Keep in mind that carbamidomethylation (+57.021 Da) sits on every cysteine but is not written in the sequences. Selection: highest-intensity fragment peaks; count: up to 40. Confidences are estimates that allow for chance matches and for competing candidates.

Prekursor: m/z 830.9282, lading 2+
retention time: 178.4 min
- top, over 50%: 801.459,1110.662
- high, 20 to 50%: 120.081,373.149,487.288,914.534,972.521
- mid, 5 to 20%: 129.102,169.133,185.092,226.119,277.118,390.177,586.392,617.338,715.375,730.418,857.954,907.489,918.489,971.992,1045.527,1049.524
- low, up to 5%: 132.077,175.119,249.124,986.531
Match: EFNCPVIALSQLNR - 99%
Modifications: only the fixed ones
Molecular formula: C72H117N21O22S
Theoretical neutral mass: 1659.8403 Da
Precursor error: +0.9 ppm
Intensity explained: 58%
Protein: Replicative DNA helicase (dnaB, Q88DF2)
Position in protein: 365-378
Organism: Pseudomonas putida
Neutral mass: 1659.842 Da
Order taken from the database: E1-F2, N3-C4, P5-V6, S10-N13
Ions assigned: imm(F) at 120.08; y1 at 175.12; a2 at 249.12; b2 at 277.12; b3-H2O at 373.15; y5 at 617.34; y6 at 730.42; y7 at 801.46; y8 at 914.53; y10 at 1110.66

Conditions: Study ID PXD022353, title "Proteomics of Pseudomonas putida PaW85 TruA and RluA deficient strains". Sample: Pseudomonas putida KT2440. The sample: strain: PaW85 (KT2440 isogenic); material: whole cells; genotype: truA deletion; medium: M9 glucose + casamino acids; time: mid-log phase. Digestion was done with trypsin. Which instrument? LTQ Orbitrap XL.